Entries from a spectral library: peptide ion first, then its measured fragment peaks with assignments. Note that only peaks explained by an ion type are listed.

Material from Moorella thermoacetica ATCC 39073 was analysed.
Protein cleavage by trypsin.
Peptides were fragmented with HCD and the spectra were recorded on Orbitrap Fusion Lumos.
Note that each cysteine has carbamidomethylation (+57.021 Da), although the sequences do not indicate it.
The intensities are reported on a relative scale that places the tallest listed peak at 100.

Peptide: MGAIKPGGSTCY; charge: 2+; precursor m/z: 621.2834
133.043 : 37.3 "Imm-C(cam)"
136.076 : 48.2 "Imm-Y"
182.081 : 26.4 "y(1)"
189.070 : 47.9 "b(2)"
242.151 : 13.4 "internal GAI"
260.107 : 100.0 "b(3)"
324.102 : 12.1 "y(2)-H2O"
342.112 : 46.4 "y(2)"
345.196 : 39.8 "a(4)"
373.194 : 19.8 "b(4)"
560.214 : 11.4 "internal PGGSTC"
741.287 : 69.9 "y(7)"
869.382 : 53.3 "y(8)"
882.458 : 19.1 "b(10)-H2O"
900.471 : 21.0 "b(10)"
982.475 : 17.8 "y(9)"
1110.531 : 34.4 "y(11)"
Posterior probability: 99%